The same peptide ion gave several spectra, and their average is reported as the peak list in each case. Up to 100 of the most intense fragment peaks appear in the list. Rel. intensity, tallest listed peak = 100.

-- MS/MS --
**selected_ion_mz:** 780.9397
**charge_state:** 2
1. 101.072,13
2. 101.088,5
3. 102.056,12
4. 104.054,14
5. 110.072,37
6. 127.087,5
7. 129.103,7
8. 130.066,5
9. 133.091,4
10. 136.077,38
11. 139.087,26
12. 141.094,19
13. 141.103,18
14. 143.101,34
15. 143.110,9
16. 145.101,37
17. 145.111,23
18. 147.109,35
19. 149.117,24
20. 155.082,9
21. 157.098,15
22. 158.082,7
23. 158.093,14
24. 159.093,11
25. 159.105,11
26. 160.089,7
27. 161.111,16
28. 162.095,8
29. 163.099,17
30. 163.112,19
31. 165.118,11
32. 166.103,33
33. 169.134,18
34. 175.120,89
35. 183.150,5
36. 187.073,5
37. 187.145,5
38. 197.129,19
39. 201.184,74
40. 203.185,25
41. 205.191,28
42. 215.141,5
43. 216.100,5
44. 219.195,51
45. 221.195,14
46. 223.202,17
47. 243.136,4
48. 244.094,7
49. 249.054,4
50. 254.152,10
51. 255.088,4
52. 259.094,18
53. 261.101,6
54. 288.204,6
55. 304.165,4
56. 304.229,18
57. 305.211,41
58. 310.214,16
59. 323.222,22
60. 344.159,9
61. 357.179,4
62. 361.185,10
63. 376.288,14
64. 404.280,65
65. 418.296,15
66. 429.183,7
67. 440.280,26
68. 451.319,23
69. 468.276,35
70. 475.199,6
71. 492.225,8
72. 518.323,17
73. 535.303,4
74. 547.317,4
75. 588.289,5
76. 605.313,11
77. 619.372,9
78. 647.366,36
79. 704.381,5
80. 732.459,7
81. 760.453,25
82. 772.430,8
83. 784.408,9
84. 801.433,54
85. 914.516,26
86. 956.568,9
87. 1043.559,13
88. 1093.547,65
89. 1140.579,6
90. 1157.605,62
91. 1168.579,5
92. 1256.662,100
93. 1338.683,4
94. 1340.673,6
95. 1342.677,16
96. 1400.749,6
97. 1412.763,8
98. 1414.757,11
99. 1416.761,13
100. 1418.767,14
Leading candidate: [+304.2054]-VNELPVLMGER 0.99
Modifications: an iTRAQ 8-plex tag on the N-terminus
Calculated mass: 1559.8648 Da
Share of listed intensity explained: 33%
Bonds covered: 10 of 10
Residues the ladder does not order: none
Labelled peaks:
- y1, 175.120
- y2, 304.165
- y3, 361.185
- y4, 492.225
- y5, 605.313
- y6, 704.381
- y7, 801.433
- y8, 914.516
- y9, 1043.559
- y10, 1157.605
- b1, 404.280
- b2, 518.323
- b3, 647.366
- b4, 760.453
- b6, 956.568
- y1-NH3, 158.093
- y3-NH3, 344.159
- y4-NH3, 475.199
- y5-NH3, 588.289
- y7-NH3, 784.408
- y10-NH3, 1140.579
- a1, 376.288
- a3, 619.372
- a4, 732.459
- precursor-NH3++, 772.430
- int(LPV), 310.214
- int(NEL), 357.179
- imm E, 102.056
- imm M, 104.054
- whole tag, 305.211

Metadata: Sample species: Escherichia coli. Fragment ions were generated by HCD.